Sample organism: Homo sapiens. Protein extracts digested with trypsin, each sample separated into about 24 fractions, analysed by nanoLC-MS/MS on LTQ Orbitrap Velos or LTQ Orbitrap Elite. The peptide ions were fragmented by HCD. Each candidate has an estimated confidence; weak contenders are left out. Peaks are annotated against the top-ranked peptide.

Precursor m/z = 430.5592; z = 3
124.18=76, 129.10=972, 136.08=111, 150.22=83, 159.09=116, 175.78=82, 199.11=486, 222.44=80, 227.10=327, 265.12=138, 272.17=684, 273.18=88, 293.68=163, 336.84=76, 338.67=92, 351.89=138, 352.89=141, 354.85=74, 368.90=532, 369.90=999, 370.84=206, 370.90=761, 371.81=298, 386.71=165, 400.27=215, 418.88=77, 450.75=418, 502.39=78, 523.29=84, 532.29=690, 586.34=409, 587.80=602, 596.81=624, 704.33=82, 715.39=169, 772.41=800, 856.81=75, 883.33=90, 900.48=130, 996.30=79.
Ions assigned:
| m/z | ion |
|---|---|
| 272.17 | y2 |
| 400.27 | y3 |
| 586.34 | y4 |
| 293.68 | y4^2+ |
| 715.39 | y5 |
| 772.41 | y6 |
| 386.71 | y6^2+ |
| 450.75 | y7^2+ |
| 532.29 | y8^2+ |
| 596.81 | y9^2+ |
| 227.10 | b2 |
| 704.33 | b6 |
| 523.29 | y8-H2O^2+ |
| 587.80 | y9-H2O^2+ |
| 199.11 | a2 |
| 136.08 | immonium Y |
| 159.09 | immonium W |
Top hit: PEYKGEWKPR - 0.99
Modified residues: none; Intensity explained: 53%; Protein: Calreticulin (CALR, P27797); Residues: 269-278; Protein's organism: Homo sapiens; Residues the ladder does not order: P9-R10